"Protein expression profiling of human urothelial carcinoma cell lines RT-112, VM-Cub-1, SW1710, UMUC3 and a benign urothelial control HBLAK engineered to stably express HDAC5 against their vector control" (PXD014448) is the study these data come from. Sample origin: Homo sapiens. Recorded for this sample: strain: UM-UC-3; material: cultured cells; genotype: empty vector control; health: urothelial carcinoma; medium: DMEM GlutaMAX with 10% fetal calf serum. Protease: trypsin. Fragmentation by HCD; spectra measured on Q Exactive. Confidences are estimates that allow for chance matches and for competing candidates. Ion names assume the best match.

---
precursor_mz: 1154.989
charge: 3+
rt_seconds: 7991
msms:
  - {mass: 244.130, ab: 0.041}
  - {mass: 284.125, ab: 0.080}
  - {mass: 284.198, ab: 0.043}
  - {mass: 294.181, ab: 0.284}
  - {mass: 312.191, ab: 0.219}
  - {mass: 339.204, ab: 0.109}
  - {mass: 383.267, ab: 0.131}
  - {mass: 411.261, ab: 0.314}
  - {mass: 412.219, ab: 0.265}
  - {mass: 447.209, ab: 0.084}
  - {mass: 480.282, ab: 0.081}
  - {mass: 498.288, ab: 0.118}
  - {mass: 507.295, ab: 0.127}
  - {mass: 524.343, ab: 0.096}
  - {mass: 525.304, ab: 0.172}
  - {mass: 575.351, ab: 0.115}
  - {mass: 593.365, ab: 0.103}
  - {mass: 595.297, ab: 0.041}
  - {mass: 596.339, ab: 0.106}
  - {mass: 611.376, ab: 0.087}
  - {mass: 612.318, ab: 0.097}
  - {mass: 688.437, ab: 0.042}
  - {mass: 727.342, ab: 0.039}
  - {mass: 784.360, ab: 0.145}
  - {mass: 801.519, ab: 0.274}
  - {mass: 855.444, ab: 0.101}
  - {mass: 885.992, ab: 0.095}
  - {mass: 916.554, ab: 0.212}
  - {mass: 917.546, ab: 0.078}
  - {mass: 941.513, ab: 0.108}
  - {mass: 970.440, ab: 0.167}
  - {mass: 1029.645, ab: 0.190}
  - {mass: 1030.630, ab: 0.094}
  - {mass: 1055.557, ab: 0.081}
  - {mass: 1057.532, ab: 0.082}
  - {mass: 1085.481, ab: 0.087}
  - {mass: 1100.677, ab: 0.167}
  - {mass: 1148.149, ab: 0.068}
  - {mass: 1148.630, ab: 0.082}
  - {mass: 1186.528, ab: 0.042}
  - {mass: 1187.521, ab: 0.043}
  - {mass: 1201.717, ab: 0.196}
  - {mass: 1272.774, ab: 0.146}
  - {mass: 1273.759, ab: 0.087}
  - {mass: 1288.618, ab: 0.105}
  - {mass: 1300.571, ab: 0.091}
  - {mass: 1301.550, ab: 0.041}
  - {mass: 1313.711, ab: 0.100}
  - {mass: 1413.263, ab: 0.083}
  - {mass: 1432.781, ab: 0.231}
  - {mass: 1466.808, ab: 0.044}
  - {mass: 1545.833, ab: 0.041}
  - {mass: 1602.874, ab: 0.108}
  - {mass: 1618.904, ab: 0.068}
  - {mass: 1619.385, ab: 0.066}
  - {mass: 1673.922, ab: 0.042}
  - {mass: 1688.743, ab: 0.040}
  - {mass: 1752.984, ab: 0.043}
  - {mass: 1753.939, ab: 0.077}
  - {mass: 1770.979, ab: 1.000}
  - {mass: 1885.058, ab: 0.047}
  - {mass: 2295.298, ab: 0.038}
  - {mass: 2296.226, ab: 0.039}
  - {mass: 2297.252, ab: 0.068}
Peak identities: 1770.979 is y17; 411.261 is PTLV internal; 294.181 is IPT-H2O internal; 801.519 is y7; 412.219 is PADK internal; 1432.781 is y13; 312.191 is IPT internal; 916.554 is y8; 1201.717 is y11; 1029.645 is y9; 525.304 is PADKI internal; 1100.677 is y10; 1272.774 is y12; 575.351 is y5; 339.204 is IPAG internal; 1602.874 is y15; 885.992 is y17++; 611.376 is PTLVSI internal; 1413.263 is y27++; 1148.630 is prec-H2O+++; 284.125 is PAD internal; 1753.939 is y17-NH3; 1148.149 is y22++; 1752.984 is y17-H2O; 688.437 is y6; 1673.922 is y16; 244.130 is DK internal; 2295.298 is y22
Putative peptide: LIPTLVSIMQAPADKIPAGLC[Carbamidomethyl]ATAIDILTTVVR at M+1
Probability: 80%
Competing matches: LIPTLVSIMQ[Deamidated]APADKIPAGLC[Carbamidomethyl]ATAIDILTTVVR 5%
Protein match: Importin-9 (IPO9, Q96P70) | Protein's organism: Homo sapiens